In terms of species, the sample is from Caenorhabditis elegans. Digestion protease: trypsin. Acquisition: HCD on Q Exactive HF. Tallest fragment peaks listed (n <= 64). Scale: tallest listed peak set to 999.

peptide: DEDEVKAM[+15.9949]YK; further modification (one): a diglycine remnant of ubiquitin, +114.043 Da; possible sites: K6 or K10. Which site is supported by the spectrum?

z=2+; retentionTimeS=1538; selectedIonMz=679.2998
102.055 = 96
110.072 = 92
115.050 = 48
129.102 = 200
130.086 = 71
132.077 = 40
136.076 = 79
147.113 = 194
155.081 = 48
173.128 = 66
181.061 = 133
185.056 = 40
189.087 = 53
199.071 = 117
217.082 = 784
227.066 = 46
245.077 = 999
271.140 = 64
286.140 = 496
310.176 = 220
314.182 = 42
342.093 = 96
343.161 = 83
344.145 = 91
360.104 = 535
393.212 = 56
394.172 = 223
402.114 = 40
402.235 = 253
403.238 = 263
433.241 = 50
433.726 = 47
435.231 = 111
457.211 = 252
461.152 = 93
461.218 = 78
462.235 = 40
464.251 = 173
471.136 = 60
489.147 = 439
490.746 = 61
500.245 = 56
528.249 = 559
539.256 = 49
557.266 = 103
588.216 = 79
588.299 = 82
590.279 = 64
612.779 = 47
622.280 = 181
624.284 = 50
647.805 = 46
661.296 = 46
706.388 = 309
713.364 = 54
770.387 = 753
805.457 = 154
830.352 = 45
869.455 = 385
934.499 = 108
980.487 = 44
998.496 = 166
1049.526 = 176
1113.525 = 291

When tested against y_2+ at 310.176, y_3+ at 457.211 and y_4+ at 528.249, the placement at K6 holds and the placement at K10 does not. Site assignment: K6 (DEDEVK[+114.0429]AM[+15.9949]YK).

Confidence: confident
Peak assignments: 147.11 y_1+ | 310.18 y_2+ | 457.21 y_3+ | 528.25 y_4+ | 770.39 y_5+ | 869.46 y_6+ | 435.23 y_6++ | 998.50 y_7+ | 1113.53 y_8+ | 557.27 y_8++ | 245.08 b_2+ | 360.10 b_3+ | 489.15 b_4+ | 588.22 b_5+ | 830.35 b_6+ | 129.10 y_1-H2O+ | 130.09 y_1-NH3+ | 393.21 y_3-CH4SO+ | 464.25 y_4-CH4SO+ | 706.39 y_5-CH4SO+ | 805.46 y_6-CH4SO+ | 934.50 y_7-CH4SO+ | 980.49 y_7-H2O+ | 490.75 y_7-H2O++ | 1049.53 y_8-CH4SO+ | 612.78 y_9-H2O++ | 227.07 b_2-H2O+ | 342.09 b_3-H2O+ | 471.14 b_4-H2O+ | 217.08 a_2+ | 461.15 a_4+ | 314.18 internal-K[+114.0429]A | 344.15 internal-DEV | 461.22 internal-K[+114.0429]AM[+15.9949] | 624.28 internal-K[+114.0429]AM[+15.9949]Y | 102.06 imm E | 136.08 imm Y